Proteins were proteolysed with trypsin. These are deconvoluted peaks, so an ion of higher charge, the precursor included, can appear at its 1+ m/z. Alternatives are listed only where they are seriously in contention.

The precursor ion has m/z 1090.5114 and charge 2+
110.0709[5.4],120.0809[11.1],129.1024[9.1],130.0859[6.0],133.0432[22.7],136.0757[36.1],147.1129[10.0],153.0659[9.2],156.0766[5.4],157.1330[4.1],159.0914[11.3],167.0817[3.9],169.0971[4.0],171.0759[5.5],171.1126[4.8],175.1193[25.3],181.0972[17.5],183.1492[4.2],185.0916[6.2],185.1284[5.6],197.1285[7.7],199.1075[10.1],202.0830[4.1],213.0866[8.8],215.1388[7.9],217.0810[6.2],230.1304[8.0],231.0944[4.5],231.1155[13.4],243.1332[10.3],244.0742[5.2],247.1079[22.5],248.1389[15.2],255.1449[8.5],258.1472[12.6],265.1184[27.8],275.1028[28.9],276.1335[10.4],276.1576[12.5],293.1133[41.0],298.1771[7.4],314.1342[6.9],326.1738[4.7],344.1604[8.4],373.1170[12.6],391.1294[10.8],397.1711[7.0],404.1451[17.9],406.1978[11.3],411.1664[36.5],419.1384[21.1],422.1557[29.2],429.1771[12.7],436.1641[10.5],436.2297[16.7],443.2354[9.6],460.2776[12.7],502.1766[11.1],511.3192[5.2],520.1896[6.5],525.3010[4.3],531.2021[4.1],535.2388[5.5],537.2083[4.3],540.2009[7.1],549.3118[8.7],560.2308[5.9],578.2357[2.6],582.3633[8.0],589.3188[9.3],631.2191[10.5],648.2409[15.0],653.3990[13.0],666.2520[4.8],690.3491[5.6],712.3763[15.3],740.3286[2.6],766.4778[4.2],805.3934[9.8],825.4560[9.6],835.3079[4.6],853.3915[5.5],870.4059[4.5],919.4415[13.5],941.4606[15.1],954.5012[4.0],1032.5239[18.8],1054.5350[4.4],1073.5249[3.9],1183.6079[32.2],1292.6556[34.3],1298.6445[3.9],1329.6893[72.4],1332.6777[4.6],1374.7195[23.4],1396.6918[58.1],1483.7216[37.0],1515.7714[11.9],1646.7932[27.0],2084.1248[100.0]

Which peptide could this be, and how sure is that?
EYEIYSPDTQEIYIFNR - almost certain

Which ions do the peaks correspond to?
120.0809 [imm F], 136.0757 [imm Y], 175.1193 [y1], 265.1184 [a2], 275.1028 [b2-H2O], 293.1133 [b2], 314.1342 [internal PDT], 404.1451 [b3-H2O], 406.1978 [internal YEI], 422.1557 [b3], 436.2297 [y3], 535.2388 [b4], 549.3118 [y4], 712.3763 [y5], 825.4560 [y6], 954.5012 [y7], 1183.6079 [y9], 1298.6445 [y10]

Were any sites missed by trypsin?
No, none.

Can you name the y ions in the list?
y1, y3, y4, y5, y6, y7, y9 and y10.

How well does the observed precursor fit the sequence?
m/z (calc) = 1090.5128; error = -1.2 ppm.